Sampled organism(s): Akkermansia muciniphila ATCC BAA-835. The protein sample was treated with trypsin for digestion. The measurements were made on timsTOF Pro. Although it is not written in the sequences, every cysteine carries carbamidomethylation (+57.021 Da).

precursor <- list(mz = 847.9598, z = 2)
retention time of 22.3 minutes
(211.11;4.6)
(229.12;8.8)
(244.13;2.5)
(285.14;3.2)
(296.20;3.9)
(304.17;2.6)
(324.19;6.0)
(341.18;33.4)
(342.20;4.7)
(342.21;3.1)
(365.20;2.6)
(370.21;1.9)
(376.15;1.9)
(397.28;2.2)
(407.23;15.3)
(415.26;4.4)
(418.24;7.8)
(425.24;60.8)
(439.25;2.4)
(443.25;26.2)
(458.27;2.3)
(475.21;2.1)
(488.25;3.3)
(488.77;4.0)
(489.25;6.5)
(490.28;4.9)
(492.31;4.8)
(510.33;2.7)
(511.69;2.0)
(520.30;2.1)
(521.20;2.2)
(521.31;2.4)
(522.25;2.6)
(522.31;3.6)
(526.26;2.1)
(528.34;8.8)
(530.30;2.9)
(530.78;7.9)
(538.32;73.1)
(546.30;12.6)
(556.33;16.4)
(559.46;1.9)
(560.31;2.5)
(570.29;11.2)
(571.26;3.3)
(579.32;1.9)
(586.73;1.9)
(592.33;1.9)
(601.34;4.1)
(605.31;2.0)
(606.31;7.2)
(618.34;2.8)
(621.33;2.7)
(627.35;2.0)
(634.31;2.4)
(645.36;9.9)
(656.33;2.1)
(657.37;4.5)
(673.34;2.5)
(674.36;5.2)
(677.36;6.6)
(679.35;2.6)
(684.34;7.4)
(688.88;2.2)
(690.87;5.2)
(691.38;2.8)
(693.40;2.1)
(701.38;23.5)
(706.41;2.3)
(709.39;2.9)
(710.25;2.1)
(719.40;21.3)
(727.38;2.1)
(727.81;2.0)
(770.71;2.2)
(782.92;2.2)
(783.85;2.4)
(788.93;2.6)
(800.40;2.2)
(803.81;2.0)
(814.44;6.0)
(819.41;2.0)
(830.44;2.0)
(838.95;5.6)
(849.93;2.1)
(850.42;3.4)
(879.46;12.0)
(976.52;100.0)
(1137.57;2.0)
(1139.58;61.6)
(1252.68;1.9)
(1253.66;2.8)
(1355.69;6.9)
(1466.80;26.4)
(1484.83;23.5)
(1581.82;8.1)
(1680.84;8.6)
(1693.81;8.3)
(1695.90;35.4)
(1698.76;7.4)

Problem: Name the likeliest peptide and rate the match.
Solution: EVLTIYPSFVQVGSR (99%)

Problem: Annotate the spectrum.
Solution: 418.24 [y4], 546.30 [y5], 645.36 [y6], 879.46 [y8], 976.52 [y9], 488.77 [y9 2+], 1139.58 [y10], 570.29 [y10 2+], 1252.68 [y11], 677.36 [y12 2+], 1466.80 [y13], 229.12 [b2], 342.20 [b3], 443.25 [b4], 556.33 [b5], 719.40 [b6], 627.35 [y6-H2O], 211.11 [b2-H2O], 324.19 [b3-H2O], 425.24 [b4-H2O], 538.32 [b5-H2O], 701.38 [b6-H2O], 528.34 [a5], 838.95 [precursor-H2O 2+], 244.13 [internal VGS]

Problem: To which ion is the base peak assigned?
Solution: Ion y9 is the peak at m/z 976.52: the last 9 residues (PSFVQVGSR), charge 1+.